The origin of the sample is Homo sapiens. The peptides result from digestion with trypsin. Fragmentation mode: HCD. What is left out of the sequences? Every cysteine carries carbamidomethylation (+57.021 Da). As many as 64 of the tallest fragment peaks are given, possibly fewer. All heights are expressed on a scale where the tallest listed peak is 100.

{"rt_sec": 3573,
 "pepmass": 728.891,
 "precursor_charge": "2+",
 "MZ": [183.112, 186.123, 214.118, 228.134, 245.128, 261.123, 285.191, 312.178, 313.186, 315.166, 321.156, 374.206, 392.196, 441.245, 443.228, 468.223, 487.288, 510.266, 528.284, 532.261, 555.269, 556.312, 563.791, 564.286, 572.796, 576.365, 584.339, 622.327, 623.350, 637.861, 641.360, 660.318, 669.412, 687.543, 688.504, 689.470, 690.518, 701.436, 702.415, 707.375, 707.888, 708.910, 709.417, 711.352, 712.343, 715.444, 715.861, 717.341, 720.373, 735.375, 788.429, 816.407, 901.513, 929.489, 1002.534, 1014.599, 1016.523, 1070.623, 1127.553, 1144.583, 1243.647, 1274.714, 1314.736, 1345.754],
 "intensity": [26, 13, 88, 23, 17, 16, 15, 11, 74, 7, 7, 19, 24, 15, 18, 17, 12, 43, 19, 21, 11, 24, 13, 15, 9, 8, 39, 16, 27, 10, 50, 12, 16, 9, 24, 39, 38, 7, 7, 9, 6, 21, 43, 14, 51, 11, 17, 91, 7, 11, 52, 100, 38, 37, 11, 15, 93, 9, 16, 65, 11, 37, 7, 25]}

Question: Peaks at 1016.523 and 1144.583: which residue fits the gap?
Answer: Spacing 128.060 -> glutamine (Q), residue mass 128.059.

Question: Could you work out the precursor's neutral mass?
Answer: Neutral mass = 2 × (m/z − 1.00728) = 1455.767 Da.

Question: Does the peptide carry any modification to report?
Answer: Yes, this peptide has carbamylation on the N-terminus.

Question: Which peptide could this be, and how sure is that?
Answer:
- (carb)-GIVQSIVGQGYHR: 0.90

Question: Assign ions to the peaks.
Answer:
m/z 816.407: y7
m/z 1016.523: y9
m/z 717.341: y6
m/z 214.118: b2
m/z 313.186: b3
m/z 1144.583: y10
m/z 641.360: b6
m/z 510.266: b5-H2O
m/z 929.489: y8
m/z 623.350: b6-H2O
m/z 228.134: int. VQ
m/z 532.261: y4
m/z 528.284: b5
m/z 622.327: y11 2+
m/z 1127.553: y10-NH3
m/z 564.286: y10-NH3 2+
m/z 441.245: b4
m/z 285.191: a3
m/z 186.123: a2
m/z 563.791: y10-H2O 2+
m/z 660.318: y5
m/z 312.178: y2
m/z 1243.647: y11
m/z 572.796: y10 2+
m/z 720.373: parent-NH3 2+
m/z 315.166: int. VQS

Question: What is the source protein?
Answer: CCR4-NOT transcription complex subunit 10 (CNOT10, Q9H9A5), residues 419 to 431.

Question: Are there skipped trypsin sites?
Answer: No site was missed.

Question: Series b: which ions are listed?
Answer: b2, b3, b4, b5 and b6.

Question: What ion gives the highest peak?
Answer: It is y7 at m/z 816.407: the last 7 residues (VGQGYHR), charge 1+.